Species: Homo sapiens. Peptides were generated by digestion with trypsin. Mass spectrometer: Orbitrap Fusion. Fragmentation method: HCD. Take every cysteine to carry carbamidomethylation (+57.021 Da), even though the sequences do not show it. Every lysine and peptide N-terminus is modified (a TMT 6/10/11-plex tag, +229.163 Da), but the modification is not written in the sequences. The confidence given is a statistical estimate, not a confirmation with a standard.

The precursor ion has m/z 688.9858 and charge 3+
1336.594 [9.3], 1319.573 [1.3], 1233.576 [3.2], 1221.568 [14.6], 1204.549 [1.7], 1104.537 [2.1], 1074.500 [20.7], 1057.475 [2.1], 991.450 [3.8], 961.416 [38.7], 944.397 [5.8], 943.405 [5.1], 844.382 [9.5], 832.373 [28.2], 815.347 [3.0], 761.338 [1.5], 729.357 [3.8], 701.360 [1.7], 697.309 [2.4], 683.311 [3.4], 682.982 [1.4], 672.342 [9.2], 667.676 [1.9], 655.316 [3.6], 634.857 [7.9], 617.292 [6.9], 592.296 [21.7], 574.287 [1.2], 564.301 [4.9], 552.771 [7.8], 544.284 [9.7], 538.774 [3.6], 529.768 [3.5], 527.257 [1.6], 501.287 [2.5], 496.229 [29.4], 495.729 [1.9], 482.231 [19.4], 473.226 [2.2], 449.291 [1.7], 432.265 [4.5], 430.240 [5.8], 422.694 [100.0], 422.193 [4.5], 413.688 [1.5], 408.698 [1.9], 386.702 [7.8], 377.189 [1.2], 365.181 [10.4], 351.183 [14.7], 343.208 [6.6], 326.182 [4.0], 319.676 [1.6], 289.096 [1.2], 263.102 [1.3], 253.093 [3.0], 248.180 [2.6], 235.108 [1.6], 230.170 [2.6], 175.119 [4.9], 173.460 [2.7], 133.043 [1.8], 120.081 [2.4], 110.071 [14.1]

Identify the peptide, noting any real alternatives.
TTCHDFLECQNSPAR (prob. 99%)

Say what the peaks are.
175.119 y1
343.208 y3
430.240 y4
544.284 y5
672.342 y6
832.373 y7
961.416 y8
1074.500 y9
1221.568 y10
1336.594 y11
432.265 b2
592.296 b3
729.357 b4
365.181 b4++
844.382 b5
422.694 b5++
991.450 b6
496.229 b6++
1104.537 b7
552.771 b7++
1233.576 b8
617.292 b8++
697.309 b9++
761.338 b10++
326.182 y3-NH3
527.257 y5-NH3
655.316 y6-NH3
815.347 y7-NH3
943.405 y8-H2O
944.397 y8-NH3
1057.475 y9-NH3
1204.549 y10-NH3
1319.573 y11-NH3
574.287 b3-H2O
413.688 b5-H2O++
564.301 a3
701.360 a4
682.982 prec-H2O+++
683.311 prec-NH3+++
235.108 internal DF-CO
253.093 internal HD
263.102 internal DF
289.096 internal CQ
110.071 Imm-H
120.081 Imm-F
133.043 Imm-C(cam)
230.170 intact tag

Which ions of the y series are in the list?
y1, y3, y4, y5, y6, y7, y8, y9, y10 and y11.

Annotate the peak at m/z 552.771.
m/z 552.771 is assigned as b7++, that is, the first 7 residues (TTCHDFL), charge 2+.